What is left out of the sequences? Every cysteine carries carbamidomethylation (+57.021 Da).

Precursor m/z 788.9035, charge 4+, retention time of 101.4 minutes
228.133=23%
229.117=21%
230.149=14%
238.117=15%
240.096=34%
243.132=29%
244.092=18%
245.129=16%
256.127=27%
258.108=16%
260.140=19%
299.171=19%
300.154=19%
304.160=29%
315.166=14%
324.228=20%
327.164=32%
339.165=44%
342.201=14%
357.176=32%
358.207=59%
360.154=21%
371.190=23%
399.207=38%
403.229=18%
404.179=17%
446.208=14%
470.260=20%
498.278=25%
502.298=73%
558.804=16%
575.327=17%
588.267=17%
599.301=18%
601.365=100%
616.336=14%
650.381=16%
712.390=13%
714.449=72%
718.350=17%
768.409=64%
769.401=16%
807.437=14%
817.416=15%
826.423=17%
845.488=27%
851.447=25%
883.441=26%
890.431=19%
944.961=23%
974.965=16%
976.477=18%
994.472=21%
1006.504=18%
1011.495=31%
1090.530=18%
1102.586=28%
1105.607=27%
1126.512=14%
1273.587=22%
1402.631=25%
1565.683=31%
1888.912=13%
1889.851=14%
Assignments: {"304.160": "y2 +ER", "403.229": "y3 +V", "502.298": "y4 +V", "601.365": "y5 +V", "714.449": "y6 +L", "845.488": "y7 +M", "300.154": "b3 +AVE", "371.190": "b4 +A", "976.477": "b18^2", "1090.530": "b20^2 +ID", "240.096": "EGA-H2O internal", "258.108": "EGA internal", "315.166": "KEG internal", "357.176": "IDQ internal", "360.154": "PFD internal", "446.208": "MKEG internal", "588.267": "PFDID internal"}
Peptide: AVEAMKEGATDFLTKPFDIDQMLVVVER
Confidence in the match: 90%
Modified residues: none
Formula: C140H226N34O44S2
Precursor error: -2.7 ppm
Cleavages seen: 10 of 27
Species: Nitrospira moscoviensis

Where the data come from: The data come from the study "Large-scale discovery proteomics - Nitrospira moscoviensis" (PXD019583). The sample material stems from Nitrospira moscoviensis. Conditions of this sample: run type: fraction series; strain: M-1; genome: NZ_CP011801.1; material: cells; medium: NOB mineral salts medium with nitrite; setting: membrane bioreactor, steady state; extract: soluble protein fraction, high pH reversed-phase fractionated; fraction: high pH fraction 6. The digestion used trypsin. MS instrument: Q Exactive.